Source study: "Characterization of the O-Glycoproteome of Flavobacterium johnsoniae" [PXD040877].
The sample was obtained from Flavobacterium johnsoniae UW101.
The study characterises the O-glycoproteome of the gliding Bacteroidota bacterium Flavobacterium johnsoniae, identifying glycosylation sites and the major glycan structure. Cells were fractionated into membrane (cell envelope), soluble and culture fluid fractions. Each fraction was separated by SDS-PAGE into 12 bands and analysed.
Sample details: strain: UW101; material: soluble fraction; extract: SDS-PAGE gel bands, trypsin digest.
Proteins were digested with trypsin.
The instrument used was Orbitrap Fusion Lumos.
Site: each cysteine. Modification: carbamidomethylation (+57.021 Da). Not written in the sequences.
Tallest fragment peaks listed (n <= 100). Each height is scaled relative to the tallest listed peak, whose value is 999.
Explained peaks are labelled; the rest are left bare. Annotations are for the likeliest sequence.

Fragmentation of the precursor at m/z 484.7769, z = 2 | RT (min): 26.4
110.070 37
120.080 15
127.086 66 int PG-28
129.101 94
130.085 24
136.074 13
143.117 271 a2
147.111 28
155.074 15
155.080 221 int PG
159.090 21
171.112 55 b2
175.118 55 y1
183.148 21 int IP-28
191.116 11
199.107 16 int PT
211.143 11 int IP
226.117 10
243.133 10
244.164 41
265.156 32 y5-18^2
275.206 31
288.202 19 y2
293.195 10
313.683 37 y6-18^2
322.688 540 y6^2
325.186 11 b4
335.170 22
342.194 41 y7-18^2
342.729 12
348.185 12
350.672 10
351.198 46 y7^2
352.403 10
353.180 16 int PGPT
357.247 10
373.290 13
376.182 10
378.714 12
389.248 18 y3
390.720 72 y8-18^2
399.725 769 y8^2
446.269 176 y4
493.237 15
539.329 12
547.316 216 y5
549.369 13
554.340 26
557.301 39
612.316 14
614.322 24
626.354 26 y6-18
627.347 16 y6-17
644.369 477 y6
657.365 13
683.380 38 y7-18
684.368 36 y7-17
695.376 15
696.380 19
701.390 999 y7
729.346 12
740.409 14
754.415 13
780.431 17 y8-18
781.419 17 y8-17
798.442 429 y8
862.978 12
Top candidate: GIPGPTGTIR [99%]
Modifications: none
Molecular formula: C42H73N13O13
Monoisotopic mass: 967.5451 Da
Share of listed intensity explained: 87%
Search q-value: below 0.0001
Measured neutral mass: 967.539 Da
Order not fixed by the main ion series: G1-I2